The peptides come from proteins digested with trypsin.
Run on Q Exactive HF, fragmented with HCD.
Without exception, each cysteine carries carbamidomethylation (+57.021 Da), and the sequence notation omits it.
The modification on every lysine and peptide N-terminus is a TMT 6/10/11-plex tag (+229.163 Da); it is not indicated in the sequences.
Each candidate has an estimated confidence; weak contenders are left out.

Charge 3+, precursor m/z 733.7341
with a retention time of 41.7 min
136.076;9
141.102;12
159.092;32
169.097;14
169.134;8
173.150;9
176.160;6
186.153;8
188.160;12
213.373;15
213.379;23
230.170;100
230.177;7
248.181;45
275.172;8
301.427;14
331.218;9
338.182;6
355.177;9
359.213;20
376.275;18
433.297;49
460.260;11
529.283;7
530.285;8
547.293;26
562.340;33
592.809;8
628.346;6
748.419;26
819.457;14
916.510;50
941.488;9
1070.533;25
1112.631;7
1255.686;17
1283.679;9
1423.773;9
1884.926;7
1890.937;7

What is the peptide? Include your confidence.
ETSPTRGEPVPAWEGK, very high

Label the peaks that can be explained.
230.170 tag ion, 916.510 y(6), 433.297 y(2), 562.340 y(3), 159.092 imm(W), 547.293 b(3), 748.419 y(4), 1070.533 b(8)-NH3, 359.213 b(1), 376.275 y(1), 1255.686 a(10), 819.457 y(5), 169.097 int. PA, 141.102 int. PA-CO, 460.260 b(2), 355.177 int. PAW, 941.488 b(7)-NH3, 1283.679 b(10), 331.218 a(1), 592.809 b(9) 2+, 1112.631 y(8), 529.283 b(3)-H2O

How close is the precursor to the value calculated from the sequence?
Error in ppm: +3.1 (calculated m/z 733.7319).